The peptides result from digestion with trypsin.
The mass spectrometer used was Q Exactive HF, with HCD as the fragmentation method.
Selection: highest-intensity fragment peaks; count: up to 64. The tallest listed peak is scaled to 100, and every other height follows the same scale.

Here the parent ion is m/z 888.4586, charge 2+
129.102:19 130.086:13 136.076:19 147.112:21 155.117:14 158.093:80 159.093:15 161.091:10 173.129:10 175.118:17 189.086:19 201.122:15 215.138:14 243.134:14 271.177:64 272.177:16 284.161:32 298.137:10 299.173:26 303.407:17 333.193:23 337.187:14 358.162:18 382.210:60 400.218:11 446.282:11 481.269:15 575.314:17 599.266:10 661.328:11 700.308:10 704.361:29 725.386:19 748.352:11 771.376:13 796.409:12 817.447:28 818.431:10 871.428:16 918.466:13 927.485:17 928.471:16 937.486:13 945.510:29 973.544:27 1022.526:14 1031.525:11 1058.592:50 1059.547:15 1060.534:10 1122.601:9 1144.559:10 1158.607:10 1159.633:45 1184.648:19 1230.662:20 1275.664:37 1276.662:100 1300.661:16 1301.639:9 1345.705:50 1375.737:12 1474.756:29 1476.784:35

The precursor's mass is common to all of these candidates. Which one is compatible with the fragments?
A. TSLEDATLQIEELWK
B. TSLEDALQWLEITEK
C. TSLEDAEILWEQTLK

A: TSLEDATLQIEELWK. Count the b and y ions that match: 13 for A, 6 for B and 6 for C.

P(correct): 0.99
Peak assignments: 147.112: y1, 333.193: y2, 446.282: y3, 575.314: y4, 704.361: y5, 817.447: y6, 945.510: y7, 1058.592: y8, 1159.633: y9, 1230.662: y10, 1345.705: y11, 1474.756: y12, 189.086: b2, 129.102: y1-H2O, 130.086: y1-NH3, 927.485: y7-H2O, 928.471: y7-NH3, 284.161: b3-H2O, 599.266: b6-H2O, 700.308: b7-H2O, 161.091: a2, 358.162: internal-LED, 159.093: immonium W